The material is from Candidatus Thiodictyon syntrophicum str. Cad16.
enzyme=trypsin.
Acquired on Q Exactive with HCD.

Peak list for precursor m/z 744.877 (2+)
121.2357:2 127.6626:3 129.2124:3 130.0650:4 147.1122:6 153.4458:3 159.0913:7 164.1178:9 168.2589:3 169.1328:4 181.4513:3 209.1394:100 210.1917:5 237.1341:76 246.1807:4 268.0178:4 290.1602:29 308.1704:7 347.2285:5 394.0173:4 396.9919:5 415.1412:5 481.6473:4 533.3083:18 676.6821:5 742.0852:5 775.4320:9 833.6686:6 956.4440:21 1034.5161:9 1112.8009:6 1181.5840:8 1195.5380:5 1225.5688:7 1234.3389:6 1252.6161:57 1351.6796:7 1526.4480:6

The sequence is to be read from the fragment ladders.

The precursor's neutral mass is 1487.739 Da, given m/z 744.877 and charge 2+.

y series read C-terminus first; origin at water plus a proton (19.018):
y1 147.1122: +128.0944 = K
y2 246.1807: +99.0685 = V
y3 347.2285: +101.0478 = T
y4 533.3083: +186.0798 = W
y6 775.4320: +242.1237 = a gap that could be E + L/I, or K + N
y ion 1034.5161: +259.0841 = a gap that could be M + Q
y ion 1181.5840: +147.0679 = F
y ion 1252.6161: +71.0321 = A
y ion 1351.6796: +99.0635 = V
Last y ion to whole peptide (MH+): 137.07 = H

b series, N-terminal end first, starting from the mass of a proton (1.007):
b2 237.1341: +236.1268 = a gap that could be H + V
b3 308.1704: +71.0363 = A
b ion 956.4440: +648.2736 = a gap, left open

Combined: HVAF[259.0841 Da][242.1237 Da]WTVK. These steps give only the mass of each gap.

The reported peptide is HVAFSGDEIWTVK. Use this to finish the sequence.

The gap of 259.0841 is SGD, calculated 259.080.
The gap of 242.1237 is EI, calculated 242.127.
Peptide mass: 1487.741 Da (calculated).

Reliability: 99%
Peaks accounted for: a2 (209.1394) | b2 (237.1341) | y11 (1252.6161) | b3-18 (290.1602) | b9 (956.4440) | y4 (533.3083) | y9 (1034.5161) | y6 (775.4320) | y10 (1181.5840) | b3 (308.1704) | y12 (1351.6796) | imm W (159.0913) | b11-18 (1225.5688) | y1 (147.1122) | y3 (347.2285) | y2 (246.1807)